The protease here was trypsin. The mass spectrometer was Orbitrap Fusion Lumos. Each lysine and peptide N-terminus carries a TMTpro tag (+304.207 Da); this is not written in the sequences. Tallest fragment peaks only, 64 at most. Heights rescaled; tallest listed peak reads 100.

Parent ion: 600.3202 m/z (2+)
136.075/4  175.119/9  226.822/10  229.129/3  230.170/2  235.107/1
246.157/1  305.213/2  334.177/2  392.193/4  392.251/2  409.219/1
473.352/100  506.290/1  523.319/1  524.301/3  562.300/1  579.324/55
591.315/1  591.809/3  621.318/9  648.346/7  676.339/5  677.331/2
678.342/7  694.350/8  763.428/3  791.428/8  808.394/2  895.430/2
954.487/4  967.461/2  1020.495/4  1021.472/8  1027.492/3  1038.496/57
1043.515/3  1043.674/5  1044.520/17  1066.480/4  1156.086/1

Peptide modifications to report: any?
Yes, the peptide carries deamidation on N3.

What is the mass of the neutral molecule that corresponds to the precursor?
1198.626 Da. Working: subtract the proton mass 1.00728 from the m/z, then multiply by 2.

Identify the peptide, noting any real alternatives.
SNN[Deamidated]GLYAR
Probability: 99%

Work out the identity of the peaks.
136.075 immonium Y; 175.119 y1; 229.129 y2-NH3; 246.157 y2; 305.213 whole tag; 334.177 int GLY; 392.193 y3-NH3; 392.251 b1; 409.219 y3; 506.290 b2; 562.300 y5-NH3; 579.324 y5; 591.315 precursor-H2O 2+; 591.809 precursor-NH3 2+; 621.318 b3; 677.331 y6-NH3; 678.342 b4; 694.350 y6; 763.428 a5; 791.428 b5; 808.394 y7; 954.487 b6

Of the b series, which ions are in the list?
b1, b2, b3, b4, b5 and b6.